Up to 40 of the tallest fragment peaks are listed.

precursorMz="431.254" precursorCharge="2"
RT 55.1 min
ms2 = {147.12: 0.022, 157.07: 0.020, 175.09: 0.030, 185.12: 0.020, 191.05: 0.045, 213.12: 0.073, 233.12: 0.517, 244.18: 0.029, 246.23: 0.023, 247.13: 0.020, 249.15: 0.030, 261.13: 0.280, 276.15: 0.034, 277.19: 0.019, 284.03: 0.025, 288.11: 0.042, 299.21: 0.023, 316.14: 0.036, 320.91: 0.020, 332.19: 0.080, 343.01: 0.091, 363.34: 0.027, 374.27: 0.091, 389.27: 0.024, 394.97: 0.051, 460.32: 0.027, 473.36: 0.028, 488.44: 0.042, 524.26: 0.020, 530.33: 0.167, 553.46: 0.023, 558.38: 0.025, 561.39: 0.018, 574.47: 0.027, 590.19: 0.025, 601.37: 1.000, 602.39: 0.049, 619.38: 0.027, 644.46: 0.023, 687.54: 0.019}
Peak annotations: y1 +R (175.09) | y2 +A (246.23) | y3 +Q (374.27) | y4 +V (473.36) | y5 +G (530.33) | y6 +A (601.37) | b2 +FI (261.13) | b3 +A (332.19) | b4 +G (389.27) | b5 +V (488.44) | a2 (233.12) | a5 (460.32) | y6+i (602.39)
Best candidate: FIAGVQAR (prob. 99%)
Chemical formula: C39H64N12O10
Theoretical neutral mass: 860.4868 Da
Intensity explained: 74%
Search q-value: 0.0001
Observed mass: 860.493 Da
Residues the ladder does not order: F1-I2

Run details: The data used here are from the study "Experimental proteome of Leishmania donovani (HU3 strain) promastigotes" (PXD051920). Species: Leishmania donovani. Deep proteome profiling of Leishmania donovani HU3 promastigotes used for proteogenomic re-annotation of the genome, including new protein-coding genes, N-terminal extensions and post-translational modifications. A single cultured sample was digested by different procedures (S-Trap or in-gel, trypsin or chymotrypsin) and analysed by LC-MS/MS; there are no experimental groups. Sample details: strain: HU3; material: promastigote cells; time: mid-logarithmic growth phase; medium: RPMI with 10% fetal bovine serum and hemin. Digestion of the proteins employed trypsin. The spectra were recorded on LTQ Orbitrap Velos. Fragment masses are of low resolution, good to about 0.5 m/z.